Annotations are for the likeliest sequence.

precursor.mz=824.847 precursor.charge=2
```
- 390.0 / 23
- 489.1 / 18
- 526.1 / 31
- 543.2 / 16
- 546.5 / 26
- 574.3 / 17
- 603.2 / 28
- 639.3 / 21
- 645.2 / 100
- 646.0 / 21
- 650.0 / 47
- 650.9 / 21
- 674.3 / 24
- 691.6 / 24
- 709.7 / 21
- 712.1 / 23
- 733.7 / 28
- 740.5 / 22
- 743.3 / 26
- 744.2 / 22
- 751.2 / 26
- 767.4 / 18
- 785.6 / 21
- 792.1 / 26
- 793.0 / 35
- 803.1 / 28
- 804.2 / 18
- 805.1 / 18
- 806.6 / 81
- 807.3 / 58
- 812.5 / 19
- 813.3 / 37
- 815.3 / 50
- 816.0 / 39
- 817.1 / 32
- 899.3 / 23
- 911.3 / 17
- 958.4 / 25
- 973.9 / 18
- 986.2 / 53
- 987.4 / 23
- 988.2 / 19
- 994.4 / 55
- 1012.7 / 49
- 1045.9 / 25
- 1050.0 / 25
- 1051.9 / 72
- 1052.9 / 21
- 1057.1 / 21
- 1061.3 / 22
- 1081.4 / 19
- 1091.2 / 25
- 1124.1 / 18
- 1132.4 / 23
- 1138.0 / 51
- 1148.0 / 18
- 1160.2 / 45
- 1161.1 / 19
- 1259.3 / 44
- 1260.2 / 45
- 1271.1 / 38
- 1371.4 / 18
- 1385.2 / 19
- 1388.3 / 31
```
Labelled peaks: [(526.1, "y4"), (712.1, "y6 +GE"), (1160.2, "y9 +M[Oxidation]DW"), (1259.3, "y10 +V"), (1388.3, "y11 +E"), (390.0, "b3 +M[Oxidation]LE"), (489.1, "b4 +V"), (751.2, "b6 +M[Oxidation]D"), (994.4, "b8 +WG"), (1371.4, "y11-NH3"), (1161.1, "y9+i")]
Candidate sequences:
  M[Oxidation]LEVM[Oxidation]DWGEYESK	98%
Theoretical neutral mass: 1647.6797 Da | Cleavages seen: 7 of 12 | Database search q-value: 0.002 | Protein: adenylate kinase (KP509_13G038800, A0A8T2TKA4) | Location: 424-436 | Species: Ceratopteris richardii | Residues the ladder does not order: M1-L2, M5-D6, Y10-K13

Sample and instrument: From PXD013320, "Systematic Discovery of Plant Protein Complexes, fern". The sample was obtained from Ceratopteris richardii. Experimental condition: run type: fraction series; material: frond extract; extract: native extract, size exclusion chromatography. For digestion, trypsin was used. Data acquired on Orbitrap Fusion. Expect fragment mass errors of up to 0.5 m/z.